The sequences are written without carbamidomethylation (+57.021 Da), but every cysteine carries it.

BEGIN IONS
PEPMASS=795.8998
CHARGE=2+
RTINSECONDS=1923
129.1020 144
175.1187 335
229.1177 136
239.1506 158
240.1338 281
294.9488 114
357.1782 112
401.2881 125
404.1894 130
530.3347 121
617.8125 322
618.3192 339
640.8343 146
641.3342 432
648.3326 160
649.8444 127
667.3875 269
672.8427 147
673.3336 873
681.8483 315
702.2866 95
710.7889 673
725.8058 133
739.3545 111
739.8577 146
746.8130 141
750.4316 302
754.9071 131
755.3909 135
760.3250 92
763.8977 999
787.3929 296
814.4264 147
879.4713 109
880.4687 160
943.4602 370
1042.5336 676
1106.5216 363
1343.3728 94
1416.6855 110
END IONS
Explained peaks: 175.1187 is y1 | 401.2881 is y3 | 530.3347 is y4 | 667.3875 is y5 | 814.4264 is y6 | 943.4602 is y7 | 1106.5216 is y8 | 617.8125 is y9(2+) | 681.8483 is y10(2+) | 739.3545 is y11(2+) | 229.1177 is b2 | 357.1782 is b3 | 648.3326 is b5 | 1416.6855 is b11 | 879.4713 is y7-CH4SO | 1042.5336 is y8-CH4SO | 649.8444 is y10-CH4SO(2+) | 672.8427 is y10-H2O(2+) | 673.3336 is y10-NH3(2+) | 763.8977 is prec-CH4SO(2+) | 787.3929 is prec-NH3(2+) | 618.3192 is y9(2+) M+1 | 739.8577 is y11(2+) M+1
Putative peptide: LDQKYEM[+15.9949]HELLR
Reliability: confident, 99%
Error: -1.3 ppm
Intensity explained: 67%
Bond coverage: 10 of 11
Source protein: Protein Z-dependent protease inhibitor (SERPINA10, Q9UK55)
Residues: 342-353
Protein's organism: Homo sapiens
Precursor neutral mass: 1589.785 Da
Residues the ladder does not order: none

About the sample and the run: The biological source of the sample is Homo sapiens. Proteins were subjected to digestion with trypsin. Ions fragmented via HCD.